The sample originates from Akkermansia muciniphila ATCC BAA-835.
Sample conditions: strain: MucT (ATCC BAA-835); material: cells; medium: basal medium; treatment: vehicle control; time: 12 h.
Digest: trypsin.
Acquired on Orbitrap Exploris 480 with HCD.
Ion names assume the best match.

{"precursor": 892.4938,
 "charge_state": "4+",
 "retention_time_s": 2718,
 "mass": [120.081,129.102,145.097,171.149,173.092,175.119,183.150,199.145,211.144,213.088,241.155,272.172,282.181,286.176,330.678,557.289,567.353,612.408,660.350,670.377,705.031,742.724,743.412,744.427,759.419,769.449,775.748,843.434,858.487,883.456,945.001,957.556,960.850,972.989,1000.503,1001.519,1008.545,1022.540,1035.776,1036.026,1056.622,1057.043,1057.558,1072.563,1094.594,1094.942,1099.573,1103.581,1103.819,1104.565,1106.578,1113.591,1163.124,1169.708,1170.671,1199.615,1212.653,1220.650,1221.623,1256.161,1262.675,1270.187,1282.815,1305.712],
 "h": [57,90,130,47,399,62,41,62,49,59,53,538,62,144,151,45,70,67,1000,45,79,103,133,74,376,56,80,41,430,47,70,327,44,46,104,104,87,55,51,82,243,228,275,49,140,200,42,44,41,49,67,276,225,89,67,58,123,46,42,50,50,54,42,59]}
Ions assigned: y(1) +R = 175.119 | y(6) = 660.350 | y(6)(2+) = 330.678 | y(7) +V = 759.419 | y(8) +V = 858.487 | y(9) +V = 957.556 | y(10) +V = 1056.622 | y(11) +I = 1169.708 | y(24)(2+) = 1270.187 | y(31)(3+) = 1094.594 | b(2) +TA = 173.092 | b(3) +L = 286.176 | b(6) +PLA = 567.353 | b(24)(2+) = 1256.161 | b(25)(2+) +V = 1305.712 | y(23)-H2O(2+) = 1212.653 | a(2) = 145.097 | internal VV-CO = 171.149 | internal LP-CO = 183.150 | internal VV = 199.145 | internal LP = 211.144 | internal ALP = 282.181
Peptide call: TALPLAPNIHPTCDLGQVKDAELIVVVVPSVAMR
Match confidence: 0.90
Mods: none; Formula: C159H268N42O46S2; Mass error: +2.7 ppm; Organism: Akkermansia muciniphila; Precursor neutral mass: 3565.946 Da